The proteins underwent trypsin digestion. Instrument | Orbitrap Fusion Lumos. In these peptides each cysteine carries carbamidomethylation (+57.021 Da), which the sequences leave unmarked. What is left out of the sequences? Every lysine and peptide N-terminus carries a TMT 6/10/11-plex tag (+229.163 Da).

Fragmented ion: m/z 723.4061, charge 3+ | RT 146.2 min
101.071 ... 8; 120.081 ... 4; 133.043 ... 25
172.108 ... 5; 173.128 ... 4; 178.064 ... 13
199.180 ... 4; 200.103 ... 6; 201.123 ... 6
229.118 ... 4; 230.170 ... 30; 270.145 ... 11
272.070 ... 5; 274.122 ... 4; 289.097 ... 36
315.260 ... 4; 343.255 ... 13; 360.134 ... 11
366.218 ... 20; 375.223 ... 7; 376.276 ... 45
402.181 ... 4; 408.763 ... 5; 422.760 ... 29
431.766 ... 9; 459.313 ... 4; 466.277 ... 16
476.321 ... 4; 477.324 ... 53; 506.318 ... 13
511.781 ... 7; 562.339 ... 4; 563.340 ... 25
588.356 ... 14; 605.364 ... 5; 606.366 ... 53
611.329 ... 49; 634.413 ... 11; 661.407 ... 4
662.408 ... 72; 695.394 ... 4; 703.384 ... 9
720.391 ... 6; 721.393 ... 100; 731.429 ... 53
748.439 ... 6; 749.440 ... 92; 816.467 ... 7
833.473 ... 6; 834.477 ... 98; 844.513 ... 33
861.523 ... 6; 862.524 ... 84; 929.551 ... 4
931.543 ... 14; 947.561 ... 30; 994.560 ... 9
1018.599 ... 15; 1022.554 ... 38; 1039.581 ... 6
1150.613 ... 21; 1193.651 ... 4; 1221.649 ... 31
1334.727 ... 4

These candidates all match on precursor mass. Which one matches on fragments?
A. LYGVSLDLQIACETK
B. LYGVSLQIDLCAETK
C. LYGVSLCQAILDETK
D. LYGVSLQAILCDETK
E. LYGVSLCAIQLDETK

Option C.

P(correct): 0.99
Peak assignments:
y1	376.276
y2	477.324
y3	606.366
y4	721.393
y5	834.477
y6	947.561
y7	1018.599
b1	343.255
b2	506.318
b3	563.340
b4	662.408
b5	749.440
b6	862.524
b7	1022.554
b8	1150.613
b9	1221.649
b10	1334.727
y2-H2O	459.313
y3-H2O	588.356
y4-H2O	703.384
y5-H2O	816.467
y6-H2O	929.551
b5-H2O	731.429
b6-H2O	844.513
a1	315.260
a4	634.413
a7	994.560
a9	1193.651
int. QA-CO	172.108
int. SL-CO	173.128
int. QA	200.103
int. SL	201.123
int. LD	229.118
int. LC	274.122
int. CQ	289.097
int. CQA	360.134
int. LCQ	402.181
imm. Q	101.071
imm. C(cam)	133.043
whole tag	230.170